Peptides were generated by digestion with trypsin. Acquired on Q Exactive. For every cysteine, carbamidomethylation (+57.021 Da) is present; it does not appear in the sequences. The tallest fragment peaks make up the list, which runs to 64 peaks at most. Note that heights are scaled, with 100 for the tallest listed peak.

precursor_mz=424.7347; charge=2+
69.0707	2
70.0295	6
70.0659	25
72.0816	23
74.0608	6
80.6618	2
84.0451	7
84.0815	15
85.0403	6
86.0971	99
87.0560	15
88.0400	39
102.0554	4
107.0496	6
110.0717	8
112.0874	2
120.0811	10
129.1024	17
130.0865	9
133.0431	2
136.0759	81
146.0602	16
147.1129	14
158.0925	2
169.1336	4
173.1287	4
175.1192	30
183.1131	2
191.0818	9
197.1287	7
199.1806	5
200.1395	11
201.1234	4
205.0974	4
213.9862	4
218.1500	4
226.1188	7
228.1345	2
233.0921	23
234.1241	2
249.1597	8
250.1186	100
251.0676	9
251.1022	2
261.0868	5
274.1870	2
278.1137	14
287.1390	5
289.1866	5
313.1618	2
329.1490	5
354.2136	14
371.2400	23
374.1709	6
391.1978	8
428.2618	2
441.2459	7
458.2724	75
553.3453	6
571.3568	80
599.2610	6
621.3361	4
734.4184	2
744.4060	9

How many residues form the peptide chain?
A total of 7 residues.

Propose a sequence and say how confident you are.
NYLSPVR (prob. 99%)

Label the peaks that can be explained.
{"immonium P": 70.0659, "immonium V": 72.0816, "immonium L/I": 86.0971, "a1": 87.0560, "immonium R-17": 112.0874, "immonium Y": 136.0759, "y1-17": 158.0925, "int PV-28": 169.1336, "int LS-28": 173.1287, "y1": 175.1192, "int LS-18": 183.1131, "int PV": 197.1287, "int LS": 201.1234, "a2": 250.1186, "b2-17": 261.0868, "y2": 274.1870, "b2": 278.1137, "y3-17": 354.2136, "y3": 371.2400, "b3-17": 374.1709, "b3": 391.1978, "y4-17": 441.2459, "y4": 458.2724, "y5-18": 553.3453, "y5": 571.3568, "y6": 734.4184}